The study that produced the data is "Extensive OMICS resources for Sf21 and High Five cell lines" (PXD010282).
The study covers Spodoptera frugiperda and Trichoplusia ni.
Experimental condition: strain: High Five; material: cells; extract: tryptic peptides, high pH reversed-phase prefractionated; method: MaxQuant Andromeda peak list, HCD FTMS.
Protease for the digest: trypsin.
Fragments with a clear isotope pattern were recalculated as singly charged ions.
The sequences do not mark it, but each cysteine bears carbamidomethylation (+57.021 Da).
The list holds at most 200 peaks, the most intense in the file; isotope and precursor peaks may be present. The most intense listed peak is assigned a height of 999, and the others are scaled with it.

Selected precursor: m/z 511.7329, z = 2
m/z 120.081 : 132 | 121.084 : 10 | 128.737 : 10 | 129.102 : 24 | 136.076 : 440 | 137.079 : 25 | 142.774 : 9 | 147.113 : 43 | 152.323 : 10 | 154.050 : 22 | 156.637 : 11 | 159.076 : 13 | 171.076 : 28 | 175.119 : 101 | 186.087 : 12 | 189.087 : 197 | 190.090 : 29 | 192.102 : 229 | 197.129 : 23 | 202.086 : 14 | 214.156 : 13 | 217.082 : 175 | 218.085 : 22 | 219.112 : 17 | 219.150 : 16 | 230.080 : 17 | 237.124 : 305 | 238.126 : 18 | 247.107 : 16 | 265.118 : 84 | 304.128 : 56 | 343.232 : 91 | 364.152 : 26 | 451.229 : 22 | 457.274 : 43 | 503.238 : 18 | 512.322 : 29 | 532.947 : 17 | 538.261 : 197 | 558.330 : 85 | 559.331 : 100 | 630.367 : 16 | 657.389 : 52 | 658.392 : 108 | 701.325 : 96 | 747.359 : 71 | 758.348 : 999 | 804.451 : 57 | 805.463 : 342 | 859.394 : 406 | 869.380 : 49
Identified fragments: [(175.119, "y1 +R"), (451.229, "y3 +FE"), (538.261, "y4 +S"), (701.325, "y5 +Y"), (758.348, "y6 +G"), (859.394, "y7 +T"), (265.118, "b2 +YT"), (247.107, "b2-H2O"), (304.128, "b3-H2O"), (237.124, "a2"), (159.076, "int TG"), (364.152, "int SFE"), (120.081, "Imm-F"), (136.076, "Imm-Y"), (121.084, "Imm-F 13C"), (137.079, "Imm-Y 13C"), (238.126, "a2 13C")]
First choice: YTGYSFER
Est. probability: 99%
Mass error: +0.7 ppm
Intensity explained: 60%
Bond coverage: 6 of 7
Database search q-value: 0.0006
Neutral mass: 1021.451 Da
Order not fixed by the main ion series: F6-E7